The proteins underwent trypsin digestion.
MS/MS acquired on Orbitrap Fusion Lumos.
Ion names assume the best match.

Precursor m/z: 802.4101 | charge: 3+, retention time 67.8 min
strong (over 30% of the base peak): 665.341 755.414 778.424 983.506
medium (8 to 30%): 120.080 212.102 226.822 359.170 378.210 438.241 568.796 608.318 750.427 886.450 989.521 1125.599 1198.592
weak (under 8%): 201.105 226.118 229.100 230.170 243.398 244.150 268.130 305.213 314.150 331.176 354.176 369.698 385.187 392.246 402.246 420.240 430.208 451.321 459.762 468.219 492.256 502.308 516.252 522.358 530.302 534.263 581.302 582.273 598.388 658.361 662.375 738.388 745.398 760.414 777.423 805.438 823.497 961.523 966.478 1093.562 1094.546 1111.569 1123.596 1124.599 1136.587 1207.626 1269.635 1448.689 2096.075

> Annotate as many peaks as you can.
120.080 = imm. F | 201.105 = int. PM-CO | 212.102 = int. PN | 226.118 = int. QP | 229.100 = int. PM | 305.213 = whole tag | 354.176 = int. PQQ | 359.170 = int. PNF | 369.698 = y(6)-NH3^2 | 378.210 = y(6)^2 | 392.246 = b(1) | 402.246 = y(3) | 430.208 = int. PNFA | 468.219 = int. PQQN | 492.256 = y(8)^2 | 530.302 = y(4) | 581.302 = int. PQQNL | 608.318 = b(3) | 658.361 = y(5) | 665.341 = b(4) | 738.388 = y(6)-NH3 | 750.427 = a(5) | 755.414 = y(6) | 760.414 = b(5)-H2O | 778.424 = b(5) | 886.450 = y(7) | 961.523 = a(7) | 966.478 = y(8)-NH3 | 983.506 = y(8) | 989.521 = b(7) | 1094.546 = y(9)-NH3 | 1111.569 = y(9) | 1136.587 = b(8) | 1198.592 = y(10) | 1207.626 = b(9) | 1269.635 = y(11)

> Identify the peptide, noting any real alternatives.
[+304.2071]-SSEGLPNFASQPMPQQNLR, probability 0.85

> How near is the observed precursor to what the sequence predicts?
The mass error is -1.9 ppm, as the calculated m/z is 802.4116.

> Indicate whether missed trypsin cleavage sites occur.
Count: 0.